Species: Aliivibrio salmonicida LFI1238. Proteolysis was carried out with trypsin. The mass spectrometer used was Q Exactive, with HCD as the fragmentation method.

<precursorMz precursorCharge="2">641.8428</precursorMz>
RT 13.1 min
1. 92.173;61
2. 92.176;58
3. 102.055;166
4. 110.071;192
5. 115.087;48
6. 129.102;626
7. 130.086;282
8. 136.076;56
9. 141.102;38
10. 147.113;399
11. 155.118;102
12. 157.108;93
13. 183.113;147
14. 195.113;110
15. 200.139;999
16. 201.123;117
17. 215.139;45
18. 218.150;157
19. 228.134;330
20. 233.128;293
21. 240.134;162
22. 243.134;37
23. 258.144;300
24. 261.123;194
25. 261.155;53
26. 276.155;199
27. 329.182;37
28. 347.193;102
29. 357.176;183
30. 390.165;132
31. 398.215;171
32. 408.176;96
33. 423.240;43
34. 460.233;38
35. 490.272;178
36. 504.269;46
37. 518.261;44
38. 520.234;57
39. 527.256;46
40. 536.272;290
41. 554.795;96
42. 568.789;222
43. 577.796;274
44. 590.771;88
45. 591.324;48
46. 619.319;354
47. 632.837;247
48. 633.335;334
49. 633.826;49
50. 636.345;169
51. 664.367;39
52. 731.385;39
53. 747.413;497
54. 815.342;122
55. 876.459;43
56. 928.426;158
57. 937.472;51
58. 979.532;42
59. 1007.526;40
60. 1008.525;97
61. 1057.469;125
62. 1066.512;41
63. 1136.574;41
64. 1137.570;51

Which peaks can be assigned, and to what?
mz,ion
102.055,imm E
129.102,y1-H2O
130.086,y1-NH3
136.076,imm Y
147.113,y1
258.144,y2-H2O
276.155,y2
390.165,int(PYE)
490.272,b4
504.269,b8^2
518.261,y4-H2O
536.272,y4
568.789,b9^2
591.324,a5
619.319,b5
632.837,p-H2O^2
633.335,p-NH3^2
664.367,y5
747.413,b6
979.532,a8
1007.526,b8
1136.574,b9
1137.570,b9 iso1

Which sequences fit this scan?
1. RYGIEKPYEK (prob. 99%)

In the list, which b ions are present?
b4, b5, b6, b8 and b9.

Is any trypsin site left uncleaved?
Uncut after R1; total 1.